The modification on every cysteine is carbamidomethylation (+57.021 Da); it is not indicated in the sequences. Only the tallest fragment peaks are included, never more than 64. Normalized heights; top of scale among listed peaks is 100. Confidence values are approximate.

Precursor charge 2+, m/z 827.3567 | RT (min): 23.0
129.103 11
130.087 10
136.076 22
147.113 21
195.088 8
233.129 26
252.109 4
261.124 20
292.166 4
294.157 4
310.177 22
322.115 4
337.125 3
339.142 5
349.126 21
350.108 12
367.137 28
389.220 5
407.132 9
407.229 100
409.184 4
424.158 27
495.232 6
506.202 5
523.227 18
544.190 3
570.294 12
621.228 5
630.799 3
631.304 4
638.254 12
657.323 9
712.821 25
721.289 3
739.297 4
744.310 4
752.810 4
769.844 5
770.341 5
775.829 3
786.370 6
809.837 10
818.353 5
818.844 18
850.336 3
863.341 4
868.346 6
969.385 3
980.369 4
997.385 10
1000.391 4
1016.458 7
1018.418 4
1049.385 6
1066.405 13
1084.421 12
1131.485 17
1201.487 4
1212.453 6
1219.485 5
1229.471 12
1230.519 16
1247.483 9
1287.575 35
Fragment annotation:
mz,ion
129.103,y1-H2O
130.087,y1-NH3
136.076,immonium Y
147.113,y1
195.088,int(HG)
233.129,int(YP-CO)
252.109,int(NH)
261.124,int(YP)
292.166,y2-H2O
294.157,int(HGV)
310.177,y2
339.142,a3
349.126,b3-H2O
350.108,b3-NH3
367.137,b3
389.220,y3-H2O
407.132,b4-NH3
407.229,y3
409.184,int(HGVD)
424.158,b4
495.232,a5
506.202,b5-NH3
523.227,b5
570.294,y4
621.228,b6-NH3
638.254,b6
657.323,y5
712.821,y12(2+)
721.289,b7-H2O
739.297,b7
769.844,y13(2+)
770.341,y13(2+)+i
786.370,y6
818.353,precursor-H2O(2+)
818.844,precursor-NH3(2+)
850.336,b8-H2O
868.346,b8
969.385,a9
980.369,b9-NH3
997.385,b9
1016.458,y8
1066.405,b10-H2O
1084.421,b10
1131.485,y9
1219.485,a11
1229.471,b11-H2O
1247.483,b11
1287.575,y11
ID: DNHGVDTEESYPYK
Match confidence: 0.99
Mods: none | Precursor error: +2.1 ppm | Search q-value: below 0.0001 | Measured neutral mass: 1652.699 Da | Order not fixed by the main ion series: none

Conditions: Apparently 1 µg total protein injected on a Q Exactive with a 12 cm column at room temperature; acetic acid may have been used in extraction. Digested with trypsin. Fragmentation: HCD.